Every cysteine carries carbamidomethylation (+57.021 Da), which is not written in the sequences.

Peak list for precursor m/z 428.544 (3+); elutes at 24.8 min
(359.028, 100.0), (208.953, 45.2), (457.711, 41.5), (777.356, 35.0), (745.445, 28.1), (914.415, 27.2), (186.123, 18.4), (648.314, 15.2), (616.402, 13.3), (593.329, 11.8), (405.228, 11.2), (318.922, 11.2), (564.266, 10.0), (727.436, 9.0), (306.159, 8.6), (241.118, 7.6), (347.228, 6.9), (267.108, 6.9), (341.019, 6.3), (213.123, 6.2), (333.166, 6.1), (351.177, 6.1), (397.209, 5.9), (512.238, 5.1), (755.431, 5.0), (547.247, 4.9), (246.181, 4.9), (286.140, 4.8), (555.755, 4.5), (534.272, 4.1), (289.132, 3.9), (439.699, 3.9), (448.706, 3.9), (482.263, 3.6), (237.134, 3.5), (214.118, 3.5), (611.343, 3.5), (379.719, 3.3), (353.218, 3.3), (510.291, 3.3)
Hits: {"GVNVHENEVMR": 0.99}
Modified residues: none
Monoisotopic mass: 1282.6088 Da
Matched intensity: 34%
Bond coverage: 7 of 10
Taxon: Chaetomium thermophilum
Residues whose order the peaks leave open: G1-V2, N3-V4, M10-R11
Peak assignments:
306.159	y2
405.228	y3
534.272	y4
648.314	y5
777.356	y6
914.415	y7
457.711	y7^2+
564.266	y9^2+
289.132	y2-NH3
448.706	y7-H2O^2+
555.755	y9-NH3^2+
351.177	internal-NVH

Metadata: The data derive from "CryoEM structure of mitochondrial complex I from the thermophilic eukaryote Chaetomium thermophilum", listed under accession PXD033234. Organism(s): Thermochaetoides thermophila. Experimental condition: material: purified mitochondrial complex I. Proteins were subjected to digestion with trypsin. The fragmentation method was HCD, and the measurements were made on Orbitrap Fusion Lumos.